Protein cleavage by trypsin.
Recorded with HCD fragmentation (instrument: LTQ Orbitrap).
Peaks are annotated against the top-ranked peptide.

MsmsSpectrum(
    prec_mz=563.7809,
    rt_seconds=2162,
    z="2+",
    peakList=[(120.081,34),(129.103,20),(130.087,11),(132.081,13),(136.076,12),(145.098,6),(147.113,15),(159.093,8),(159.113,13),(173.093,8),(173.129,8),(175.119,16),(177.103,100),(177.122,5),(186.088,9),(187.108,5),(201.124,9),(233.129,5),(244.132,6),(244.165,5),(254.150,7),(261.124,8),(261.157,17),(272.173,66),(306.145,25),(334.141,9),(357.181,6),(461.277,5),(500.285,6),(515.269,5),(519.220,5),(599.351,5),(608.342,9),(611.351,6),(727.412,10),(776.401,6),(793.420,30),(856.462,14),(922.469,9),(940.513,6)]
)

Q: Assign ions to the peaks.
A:
a1+ 177.103
immonium F 120.081
y7+ 793.420
a2+ 306.145
y1-H2O+ 129.103
y2+ 261.157
y1+ 147.113
y1-NH3+ 130.087
y8+ 922.469
y5+ 608.342
int GQ 186.088
b2+ 334.141
int SI 201.124
int SI-CO 173.129
y7-NH3+ 776.401
y2-NH3+ 244.132
y4+ 461.277
b4+ 519.220

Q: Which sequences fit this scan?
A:
#1 (cam)-FEGQFSINK [85%]
#2 none of these [15%]

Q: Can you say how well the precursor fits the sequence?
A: Expected m/z 563.7800; deviation +1.6 ppm.

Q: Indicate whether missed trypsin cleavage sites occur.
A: Count: 0.

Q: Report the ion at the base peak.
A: That peak, m/z 177.103, is a1+: the first residue (F), charge 1+, minus CO.